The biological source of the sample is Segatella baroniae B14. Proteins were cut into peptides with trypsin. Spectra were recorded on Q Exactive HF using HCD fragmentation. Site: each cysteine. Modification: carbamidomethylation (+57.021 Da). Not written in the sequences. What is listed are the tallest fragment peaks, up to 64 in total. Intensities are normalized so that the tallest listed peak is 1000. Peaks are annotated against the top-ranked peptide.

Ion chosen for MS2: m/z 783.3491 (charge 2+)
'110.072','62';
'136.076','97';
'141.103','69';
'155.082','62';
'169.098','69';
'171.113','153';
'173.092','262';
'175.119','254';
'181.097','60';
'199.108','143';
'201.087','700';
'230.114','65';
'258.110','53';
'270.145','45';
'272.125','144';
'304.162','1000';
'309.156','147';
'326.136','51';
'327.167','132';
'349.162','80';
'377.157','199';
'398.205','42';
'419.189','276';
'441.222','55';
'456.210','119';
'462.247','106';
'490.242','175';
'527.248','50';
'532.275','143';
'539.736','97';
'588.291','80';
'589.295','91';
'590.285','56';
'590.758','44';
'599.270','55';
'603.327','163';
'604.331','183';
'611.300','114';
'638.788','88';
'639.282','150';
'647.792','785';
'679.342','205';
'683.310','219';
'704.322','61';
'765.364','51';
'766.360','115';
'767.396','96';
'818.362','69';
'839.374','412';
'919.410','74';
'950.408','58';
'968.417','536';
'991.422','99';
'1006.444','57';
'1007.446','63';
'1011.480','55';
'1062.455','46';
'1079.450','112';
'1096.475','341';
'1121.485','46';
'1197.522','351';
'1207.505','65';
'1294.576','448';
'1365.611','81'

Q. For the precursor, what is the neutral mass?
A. Take the m/z, subtract 1.00728, multiply what remains by 2, and you get 1564.684 Da.

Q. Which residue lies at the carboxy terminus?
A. Arginine [R].

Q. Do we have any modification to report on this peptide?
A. No, none to report.

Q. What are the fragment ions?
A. 175.12 -> y1 +R, 304.16 -> y2 +E, 419.19 -> y3 +D, 532.28 -> y4 +I, 679.34 -> y5 +F, 839.37 -> y6 +C, 968.42 -> y7 +E, 1096.48 -> y8 +Q, 1197.52 -> y9 +T, 599.27 -> y9++, 1294.58 -> y10 +P, 647.79 -> y10++, 1365.61 -> y11 +A, 683.31 -> y11++, 201.09 -> b2 +AE, 272.13 -> b3 +A, 950.41 -> y7-H2O, 1079.45 -> y8-NH3, 539.74 -> y8-H2O++, 590.76 -> y9-NH3++, 638.79 -> y10-H2O++, 639.28 -> y10-NH3++, 173.09 -> a2, 141.10 -> AP-CO internal, 169.10 -> AP internal, 171.11 -> PT-CO internal, 181.10 -> PT-H2O internal, 199.11 -> PT internal, 230.11 -> TQ internal, 258.11 -> QE internal, 270.15 -> APT internal, 309.16 -> PTQ-H2O internal, 327.17 -> PTQ internal, 398.21 -> APTQ internal, 456.21 -> PTQE internal

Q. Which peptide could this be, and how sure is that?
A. {"AEAPTQECFIDER": 0.99}

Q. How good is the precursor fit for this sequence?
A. Using the theoretical m/z of 783.3487, one obtains an error of +0.6 ppm.

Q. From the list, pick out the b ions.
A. b2 and b3.

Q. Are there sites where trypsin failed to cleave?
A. No missed cleavages.

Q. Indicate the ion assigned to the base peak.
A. The peak at m/z 304.162 is assigned to y2, which represents the last 2 residues (ER), charge 1+.